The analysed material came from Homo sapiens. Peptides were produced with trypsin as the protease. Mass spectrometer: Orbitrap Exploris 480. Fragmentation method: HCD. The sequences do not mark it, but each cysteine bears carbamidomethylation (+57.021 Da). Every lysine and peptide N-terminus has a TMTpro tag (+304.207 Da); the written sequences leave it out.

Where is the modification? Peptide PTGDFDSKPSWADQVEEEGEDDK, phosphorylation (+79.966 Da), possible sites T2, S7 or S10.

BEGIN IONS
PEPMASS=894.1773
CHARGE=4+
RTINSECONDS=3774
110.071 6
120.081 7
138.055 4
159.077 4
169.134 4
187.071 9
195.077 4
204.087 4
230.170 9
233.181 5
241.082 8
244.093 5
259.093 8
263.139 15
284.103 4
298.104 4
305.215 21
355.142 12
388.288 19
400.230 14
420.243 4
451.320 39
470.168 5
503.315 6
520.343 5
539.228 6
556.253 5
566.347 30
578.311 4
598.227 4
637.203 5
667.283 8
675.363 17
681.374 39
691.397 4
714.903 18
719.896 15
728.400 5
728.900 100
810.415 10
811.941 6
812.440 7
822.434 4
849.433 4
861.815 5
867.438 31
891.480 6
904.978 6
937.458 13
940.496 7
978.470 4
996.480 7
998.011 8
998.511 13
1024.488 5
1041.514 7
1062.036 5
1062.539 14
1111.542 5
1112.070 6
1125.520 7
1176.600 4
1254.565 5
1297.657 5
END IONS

The ion evidence from b8²⁺ at 728.900 and b7 at 1024.488 matches a modified S10 and not a modification on S7. The ion evidence from b4 at 675.363, b8²⁺ at 728.900 and b6 at 937.458 matches a modified S10 and not a modification on T2. The modification sits at S10, so the peptide is PTGDFDSKPS[+79.9663]WADQVEEEGEDDK.

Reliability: fairly high
Competing matches: PTGDFDS[+79.9663]KPSWADQVEEEGEDDK - very low
Annotation under the best match:
m/z 451.320: y1
m/z 566.347: y2
m/z 681.374: y3
m/z 810.415: y4
m/z 867.438: y5
m/z 996.480: y6
m/z 1125.520: y7
m/z 1254.565: y8
m/z 503.315: b2
m/z 675.363: b4
m/z 822.434: b5
m/z 937.458: b6
m/z 1024.488: b7
m/z 728.900: b8²⁺
m/z 849.433: y5-H2O
m/z 978.470: y6-H2O
m/z 719.896: b8-H2O²⁺
m/z 811.941: b10-H3PO4²⁺
m/z 904.978: b11-H3PO4²⁺
m/z 940.496: b12-H3PO4²⁺
m/z 998.011: b13-H3PO4²⁺
m/z 1062.036: b14-H3PO4²⁺
m/z 159.077: internal-TG
m/z 187.071: internal-AD
m/z 241.082: internal-EE-H2O
m/z 244.093: internal-DQ
m/z 259.093: internal-EE
m/z 520.343: internal-SK
m/z 637.203: internal-PS[+79.9663]WAD
m/z 120.081: immonium F
m/z 305.215: cleaved tag
m/z 812.440: b10-H3PO4²⁺ M+1
m/z 998.511: b13-H3PO4²⁺ M+1